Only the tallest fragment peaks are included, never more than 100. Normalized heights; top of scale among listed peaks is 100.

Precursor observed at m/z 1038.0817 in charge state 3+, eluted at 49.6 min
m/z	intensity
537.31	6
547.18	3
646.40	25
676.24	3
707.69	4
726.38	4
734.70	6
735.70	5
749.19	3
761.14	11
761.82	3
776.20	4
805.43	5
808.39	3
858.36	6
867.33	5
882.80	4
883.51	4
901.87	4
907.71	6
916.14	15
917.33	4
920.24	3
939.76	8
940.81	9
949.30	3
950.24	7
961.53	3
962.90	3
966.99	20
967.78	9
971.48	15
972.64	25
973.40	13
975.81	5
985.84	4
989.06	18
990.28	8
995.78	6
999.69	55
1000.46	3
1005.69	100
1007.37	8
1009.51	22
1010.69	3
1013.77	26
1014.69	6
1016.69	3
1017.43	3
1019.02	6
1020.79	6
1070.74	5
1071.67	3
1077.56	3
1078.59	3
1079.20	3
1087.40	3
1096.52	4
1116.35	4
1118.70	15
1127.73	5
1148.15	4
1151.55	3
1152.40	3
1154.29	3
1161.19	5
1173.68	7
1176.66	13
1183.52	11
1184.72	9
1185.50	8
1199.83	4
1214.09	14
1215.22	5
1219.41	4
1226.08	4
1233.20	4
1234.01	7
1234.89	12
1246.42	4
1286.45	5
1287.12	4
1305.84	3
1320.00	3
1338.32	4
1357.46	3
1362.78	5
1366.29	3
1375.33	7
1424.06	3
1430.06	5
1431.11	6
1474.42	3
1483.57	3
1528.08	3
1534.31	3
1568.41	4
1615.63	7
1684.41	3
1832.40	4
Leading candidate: RQFDEESLES(+79.97)FS(+79.97)S(+79.97)M(+15.99)PDPIDPTTVTK
Probability correct: 45%
Other possibilities: RQFDEES(+79.97)LES(+79.97)FSS(+79.97)M(+15.99)PDPIDPTTVTK - 35%; RQFDEES(+79.97)LESFS(+79.97)S(+79.97)M(+15.99)PDPIDPTTVTK - 15%
Too few site-determining ions to place the modification firmly.
From protein: Pericentriolar material 1 protein (Pcm1, Q9R0L6) | Location: 1248-1272
Ion assignments, taking the likeliest candidate: 1005.69: parent-H3PO4(3+) | 1013.77: b15(2+) | 646.40: y6 | 971.48: y9 | 916.14: b14-H3PO4(2+) | 1176.66: b18(2+) | 1234.89: y21-H3PO4(2+) | 761.14: y7 | 1183.52: y11 | 940.81: y16-H3PO4(2+) | 1615.63: b12 | 805.43: b6 | 1070.74: b17-H3PO4(2+) | 676.24: b5 | 547.18: b4 | 808.39: b12(2+) | 1483.57: b24(2+)

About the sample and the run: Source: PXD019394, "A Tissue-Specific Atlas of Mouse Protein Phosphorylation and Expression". In terms of species, the sample is from Mus musculus. Peptides were generated by digestion with trypsin. MS2 spectra: CID, acquired on LTQ Orbitrap. Fragment tolerance: 0.5 m/z.